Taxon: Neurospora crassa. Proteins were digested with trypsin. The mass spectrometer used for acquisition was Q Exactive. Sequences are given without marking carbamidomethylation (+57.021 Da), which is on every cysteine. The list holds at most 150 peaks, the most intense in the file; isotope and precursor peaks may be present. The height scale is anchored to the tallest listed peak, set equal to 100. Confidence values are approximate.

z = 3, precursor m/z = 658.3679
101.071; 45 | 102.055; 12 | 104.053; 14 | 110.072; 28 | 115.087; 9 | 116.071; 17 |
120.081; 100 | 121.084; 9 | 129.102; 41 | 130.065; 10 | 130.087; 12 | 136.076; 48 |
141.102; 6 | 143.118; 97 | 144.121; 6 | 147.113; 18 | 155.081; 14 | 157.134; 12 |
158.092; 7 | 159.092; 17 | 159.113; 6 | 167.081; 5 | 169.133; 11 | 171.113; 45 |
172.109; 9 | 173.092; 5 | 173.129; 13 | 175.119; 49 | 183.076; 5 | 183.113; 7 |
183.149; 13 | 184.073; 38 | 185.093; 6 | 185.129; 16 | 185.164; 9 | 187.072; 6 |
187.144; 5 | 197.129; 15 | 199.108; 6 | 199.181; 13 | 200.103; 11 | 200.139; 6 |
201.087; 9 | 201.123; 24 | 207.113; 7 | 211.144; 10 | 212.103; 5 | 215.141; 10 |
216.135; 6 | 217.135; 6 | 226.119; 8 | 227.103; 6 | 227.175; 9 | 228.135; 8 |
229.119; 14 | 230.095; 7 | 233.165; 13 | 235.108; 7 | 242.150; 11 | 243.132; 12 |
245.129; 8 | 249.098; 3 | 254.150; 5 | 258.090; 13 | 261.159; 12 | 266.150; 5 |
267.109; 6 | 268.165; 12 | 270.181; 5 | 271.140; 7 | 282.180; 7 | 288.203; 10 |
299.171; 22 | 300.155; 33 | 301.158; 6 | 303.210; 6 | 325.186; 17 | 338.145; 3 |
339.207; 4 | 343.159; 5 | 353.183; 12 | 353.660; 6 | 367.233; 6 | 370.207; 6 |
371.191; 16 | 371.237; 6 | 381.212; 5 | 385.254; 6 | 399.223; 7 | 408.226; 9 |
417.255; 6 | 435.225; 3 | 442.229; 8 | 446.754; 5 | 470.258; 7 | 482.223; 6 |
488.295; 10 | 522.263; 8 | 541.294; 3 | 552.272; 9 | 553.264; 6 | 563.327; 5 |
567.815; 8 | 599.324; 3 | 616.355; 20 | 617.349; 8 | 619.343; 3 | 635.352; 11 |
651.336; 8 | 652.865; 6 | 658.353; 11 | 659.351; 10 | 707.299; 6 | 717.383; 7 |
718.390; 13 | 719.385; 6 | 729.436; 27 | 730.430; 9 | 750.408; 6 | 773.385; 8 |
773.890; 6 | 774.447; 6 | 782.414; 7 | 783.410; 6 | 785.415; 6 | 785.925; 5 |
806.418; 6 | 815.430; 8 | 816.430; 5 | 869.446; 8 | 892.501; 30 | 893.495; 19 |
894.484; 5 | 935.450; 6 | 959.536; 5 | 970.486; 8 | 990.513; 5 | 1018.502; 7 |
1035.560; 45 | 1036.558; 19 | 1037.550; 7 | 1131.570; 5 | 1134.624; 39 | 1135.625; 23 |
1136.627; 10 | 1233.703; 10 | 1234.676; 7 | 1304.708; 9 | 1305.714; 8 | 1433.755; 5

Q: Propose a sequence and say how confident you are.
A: GIQAAVEAVVE[+14.0157]YLQANKR - highly likely, 90%

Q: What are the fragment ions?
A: imm. Q = 101.071 | imm. E = 102.055 | imm. Y = 136.076 | a_2 = 143.118 | a_2 isotope = 144.121 | y_1-NH3 = 158.092 | b_2 = 171.113 | y_1 = 175.119 | AAV internal = 242.150 | AVV internal = 270.181 | QAA internal = 271.140 | b_3 = 299.171 | AVE internal = 300.155 | AVE internal isotope = 301.158 | y_2 = 303.210 | b_4-NH3 = 353.183 | b_4 = 370.207 | AAVE internal = 371.191 | VEAV internal = 399.223 | y_3 = 417.255 | y_7++ = 446.754 | y_4 = 488.295 | y_9++ = 567.815 | y_5-NH3 = 599.324 | y_5 = 616.355 | y_10++ = 617.349 | b_7-H2O = 651.336 | y_11++ = 652.865 | y_12++ = 717.383 | y_6 = 729.436 | y_7 = 892.501 | y_8 = 1035.560 | y_8 isotope = 1036.558 | y_9 = 1134.624 | y_9 isotope = 1135.625 | y_9 2nd isotope = 1136.627 | y_10 = 1233.703 | y_11 = 1304.708 | y_11 isotope = 1305.714 | y_12 = 1433.755

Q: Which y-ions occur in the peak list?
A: y1, y2, y3, y4, y5, y6, y7, y8, y9, y10, y11 and y12.

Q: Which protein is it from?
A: Heat shock protein 60 (hsp60, Q1K566), residues 142 to 159.